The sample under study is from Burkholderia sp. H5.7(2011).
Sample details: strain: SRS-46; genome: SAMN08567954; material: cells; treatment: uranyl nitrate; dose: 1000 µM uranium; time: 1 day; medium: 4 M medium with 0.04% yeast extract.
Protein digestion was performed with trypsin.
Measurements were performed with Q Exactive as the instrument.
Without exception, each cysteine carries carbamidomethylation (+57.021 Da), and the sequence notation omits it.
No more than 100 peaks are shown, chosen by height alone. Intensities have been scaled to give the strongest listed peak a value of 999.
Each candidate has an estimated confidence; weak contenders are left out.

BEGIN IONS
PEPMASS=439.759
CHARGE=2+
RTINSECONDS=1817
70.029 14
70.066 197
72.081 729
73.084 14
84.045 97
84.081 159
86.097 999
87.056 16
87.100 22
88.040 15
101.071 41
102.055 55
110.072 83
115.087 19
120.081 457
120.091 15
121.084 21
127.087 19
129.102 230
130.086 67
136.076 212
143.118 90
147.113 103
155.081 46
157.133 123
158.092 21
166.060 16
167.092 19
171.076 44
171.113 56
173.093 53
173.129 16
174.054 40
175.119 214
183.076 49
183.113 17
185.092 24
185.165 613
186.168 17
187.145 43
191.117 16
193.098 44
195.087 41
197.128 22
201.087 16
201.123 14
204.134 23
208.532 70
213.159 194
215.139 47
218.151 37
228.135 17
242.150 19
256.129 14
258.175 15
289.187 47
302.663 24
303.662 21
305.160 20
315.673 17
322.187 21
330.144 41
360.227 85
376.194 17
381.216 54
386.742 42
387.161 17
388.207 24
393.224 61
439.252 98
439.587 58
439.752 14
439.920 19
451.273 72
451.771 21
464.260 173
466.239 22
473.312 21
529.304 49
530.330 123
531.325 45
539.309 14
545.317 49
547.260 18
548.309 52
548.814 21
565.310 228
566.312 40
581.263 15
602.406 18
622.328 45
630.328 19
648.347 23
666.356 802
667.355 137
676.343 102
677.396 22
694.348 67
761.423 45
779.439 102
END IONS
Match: VLTTAAFR, probability 99%
Molecular formula: C40H67N11O11; Intensity explained: 60%; Backbone bonds with an ion: 7 of 7; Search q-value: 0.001; Residues the ladder does not order: none
Fragment assignments:
* 72.081 = V immonium
* 73.084 = V immonium M+1
* 86.097 = L/I immonium
* 87.100 = L/I immonium M+1
* 120.081 = F immonium
* 121.084 = F immonium M+1
* 155.081 = TA-18 internal
* 158.092 = y1-17
* 173.093 = TA internal
* 175.119 = y1
* 185.165 = a2
* 186.168 = a2 M+1
* 187.145 = LT-28 internal
* 197.128 = LT-18 internal
* 213.159 = b2
* 215.139 = LT internal
* 305.160 = y2-17
* 322.187 = y2
* 376.194 = y3-17
* 381.216 = y7-18^2
* 393.224 = y3
* 464.260 = y4
* 565.310 = y5
* 566.312 = y5 M+1
* 648.347 = y6-18
* 666.356 = y6
* 667.355 = y6 M+1
* 761.423 = y7-18
* 779.439 = y7